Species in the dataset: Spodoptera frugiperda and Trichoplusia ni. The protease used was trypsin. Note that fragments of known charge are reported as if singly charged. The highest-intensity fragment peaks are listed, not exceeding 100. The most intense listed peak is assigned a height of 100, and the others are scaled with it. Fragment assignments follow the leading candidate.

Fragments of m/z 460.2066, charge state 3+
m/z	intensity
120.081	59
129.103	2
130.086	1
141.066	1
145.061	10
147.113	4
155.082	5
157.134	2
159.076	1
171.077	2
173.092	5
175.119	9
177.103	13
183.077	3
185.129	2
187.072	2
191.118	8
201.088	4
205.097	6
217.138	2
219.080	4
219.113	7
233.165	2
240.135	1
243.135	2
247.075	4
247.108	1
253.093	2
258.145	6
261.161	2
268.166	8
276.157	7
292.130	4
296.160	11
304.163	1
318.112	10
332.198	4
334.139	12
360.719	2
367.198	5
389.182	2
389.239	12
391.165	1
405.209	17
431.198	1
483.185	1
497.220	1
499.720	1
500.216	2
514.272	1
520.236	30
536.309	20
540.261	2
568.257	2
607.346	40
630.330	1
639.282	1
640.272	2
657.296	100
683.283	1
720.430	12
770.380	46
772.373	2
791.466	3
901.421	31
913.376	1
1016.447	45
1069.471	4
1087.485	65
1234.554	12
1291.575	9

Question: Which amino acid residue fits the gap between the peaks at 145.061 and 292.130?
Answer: It works out to 147.069, which fits phenylalanine (F) (residue mass 147.068).

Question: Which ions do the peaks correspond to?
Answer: 175.12: y1 +R, 304.16: y2 +E, 405.21: y3 +T, 520.24: y4 +D, 657.30: y5 +H, 770.38: y6 +L, 901.42: y7 +M, 1016.45: y8 +D, 1087.49: y9 +A, 1234.55: y10 +F, 1291.58: y11 +G, 431.20: y11+++, 145.06: b2 +SG, 292.13: b3 +F, 639.28: y5-H2O, 640.27: y5-NH3, 499.72: y8-H2O++, 500.22: y8-NH3++, 1069.47: y9-H2O, 159.08: int. AD-CO, 177.10: int. GF-CO, 187.07: int. AD, 191.12: int. FA-CO, 205.10: int. GF, 219.08: int. DM-CO, 219.11: int. FA, 247.08: int. DM, 253.09: int. HD, 318.11: int. ADM, 334.14: int. FAD, 391.17: int. GFAD, 483.19: int. HDTE, 497.22: int. DMLH, 120.08: immonium F

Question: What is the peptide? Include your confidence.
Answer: SGFADMLHDTER
Probability correct: 0.99
Also possible: none close